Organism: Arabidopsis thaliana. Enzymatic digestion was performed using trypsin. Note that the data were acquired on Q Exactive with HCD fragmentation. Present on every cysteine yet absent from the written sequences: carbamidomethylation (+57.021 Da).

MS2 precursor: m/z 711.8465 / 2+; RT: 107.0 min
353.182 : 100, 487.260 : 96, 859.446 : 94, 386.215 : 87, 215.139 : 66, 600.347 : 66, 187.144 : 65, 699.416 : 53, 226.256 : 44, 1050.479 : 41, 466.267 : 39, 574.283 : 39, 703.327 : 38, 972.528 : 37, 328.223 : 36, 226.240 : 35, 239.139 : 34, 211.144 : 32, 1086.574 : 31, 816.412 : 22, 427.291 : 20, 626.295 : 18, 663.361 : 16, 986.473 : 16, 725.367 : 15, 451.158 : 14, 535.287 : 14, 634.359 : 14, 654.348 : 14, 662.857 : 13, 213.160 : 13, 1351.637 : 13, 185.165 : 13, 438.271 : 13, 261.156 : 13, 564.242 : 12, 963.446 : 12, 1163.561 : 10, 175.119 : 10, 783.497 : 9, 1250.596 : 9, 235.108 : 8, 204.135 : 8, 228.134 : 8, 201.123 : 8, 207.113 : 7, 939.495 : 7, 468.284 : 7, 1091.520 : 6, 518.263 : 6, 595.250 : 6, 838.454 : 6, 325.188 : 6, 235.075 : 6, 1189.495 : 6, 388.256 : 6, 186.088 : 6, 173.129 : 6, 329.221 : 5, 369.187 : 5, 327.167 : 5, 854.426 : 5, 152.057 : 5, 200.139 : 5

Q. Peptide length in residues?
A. It contains 11 residues.

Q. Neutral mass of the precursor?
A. With 1.00728 as the proton mass, (m/z − 1.00728) × 2 = 1421.678 Da.

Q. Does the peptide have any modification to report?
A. Yes. On the peptide: acetylation on the N-terminus and phosphorylation on T1.

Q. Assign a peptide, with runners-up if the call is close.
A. [Acetyl]-T[Phospho]LNLCVLTPNR, 99%

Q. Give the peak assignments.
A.
mz,ion
175.119,y1
185.165,int(VL-CO)
187.144,int(LT-CO)
200.139,int(LN-CO)
213.160,int(VL)
215.139,int(LT)
228.134,int(LN)
239.139,b2-H3PO4
353.182,b3-H3PO4
369.187,y3-NH3
386.215,y3
451.158,b3
466.267,b4-H3PO4
487.260,y4
564.242,b4
600.347,y5
626.295,b5-H3PO4
662.857,precursor-H3PO4++
663.361,precursor-H3PO4++ isotope
699.416,y6
703.327,precursor-NH3++
725.367,b6-H3PO4
838.454,b7-H3PO4
859.446,y7
939.495,b8-H3PO4
972.528,y8
1086.574,y9

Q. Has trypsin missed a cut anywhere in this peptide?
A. No.

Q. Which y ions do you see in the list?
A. y1, y3, y4, y5, y6, y7, y8 and y9.